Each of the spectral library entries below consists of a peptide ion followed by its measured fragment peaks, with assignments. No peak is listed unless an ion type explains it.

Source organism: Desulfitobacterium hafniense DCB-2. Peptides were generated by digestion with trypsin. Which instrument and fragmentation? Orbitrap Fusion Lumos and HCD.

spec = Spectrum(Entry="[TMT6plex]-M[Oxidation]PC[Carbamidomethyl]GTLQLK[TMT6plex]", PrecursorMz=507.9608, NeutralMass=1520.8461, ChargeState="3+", data=[(101.07, 5, "immonium Q"), (141.07, 3, "int. GT-H2O"), (159.08, 3, "int. GT"), (214.16, 3, "int. LQ-CO"), (230.10, 2, "int. PC[Carbamidomethyl]-CO"), (230.17, 34, "whole tag"), (242.15, 6, "int. LQ"), (258.09, 4, "int. PC[Carbamidomethyl]"), (315.12, 2, "int. PC[Carbamidomethyl]G"), (359.25, 2, "y1-NH3"), (376.28, 100, "y1"), (377.21, 67, "b1"), (416.16, 2, "int. PC[Carbamidomethyl]GT"), (474.26, 2, "b2"), (489.37, 85, "y2"), (570.30, 12, "b3-CH4SO"), (599.42, 6, "y3-H2O"), (600.40, 37, "y3-NH3"), (606.30, 3, "a3"), (617.43, 40, "y3"), (627.32, 16, "b4-CH4SO"), (634.30, 13, "b3"), (691.32, 16, "b4"), (713.49, 2, "y4-NH3"), (728.37, 24, "b5-CH4SO"), (730.51, 7, "y4"), (764.37, 8, "a5"), (774.36, 18, "b5-H2O"), (792.37, 28, "b5"), (841.45, 5, "b6-CH4SO"), (877.46, 2, "a6"), (905.45, 5, "b6"), (969.51, 3, "b7-CH4SO")])
Probability: 99%

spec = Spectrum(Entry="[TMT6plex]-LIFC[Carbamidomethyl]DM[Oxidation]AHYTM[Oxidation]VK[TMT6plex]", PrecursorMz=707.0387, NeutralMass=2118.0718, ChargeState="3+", data=[(110.07, 100, "immonium H"), (120.08, 9, "immonium F"), (133.04, 3, "immonium C(cam)"), (136.08, 5, "immonium Y"), (181.11, 11, "int. AH-CO"), (209.10, 8, "int. AH"), (230.17, 46, "whole tag"), (265.12, 2, "int. YT"), (273.14, 15, "int. HY-CO"), (276.07, 6, "int. C[Carbamidomethyl]D"), (301.13, 15, "int. HY"), (315.26, 11, "a1"), (343.26, 29, "b1"), (376.28, 39, "y1"), (402.18, 2, "int. HYT"), (423.10, 3, "int. C[Carbamidomethyl]DM[Oxidation]"), (423.14, 6, "int. FC[Carbamidomethyl]D"), (428.35, 5, "a2"), (456.34, 41, "b2"), (475.35, 25, "y2"), (480.28, 6, "y6-CH4SO²⁺"), (503.28, 2, "y6-H2O²⁺"), (512.28, 3, "y6²⁺"), (558.39, 39, "y3-CH4SO"), (575.42, 3, "a3"), (603.41, 25, "b3"), (617.31, 4, "b8²⁺"), (617.81, 5, "b8²⁺ iso1"), (622.38, 6, "y3"), (659.44, 77, "y4-CH4SO"), (685.70, 3, "parent-CH4SO³⁺"), (723.43, 16, "y4"), (735.45, 5, "a4"), (763.44, 9, "b4"), (822.50, 61, "y5-CH4SO"), (850.48, 8, "a5"), (878.47, 82, "b5"), (886.50, 11, "y5"), (959.56, 11, "y6-CH4SO"), (961.51, 37, "b6-CH4SO"), (1023.56, 4, "y6"), (1025.51, 13, "b6"), (1030.60, 3, "y7-CH4SO"), (1032.55, 51, "b7-CH4SO"), (1068.55, 7, "a7"), (1096.55, 18, "b7"), (1169.61, 3, "b8-CH4SO")])
Probability: 99%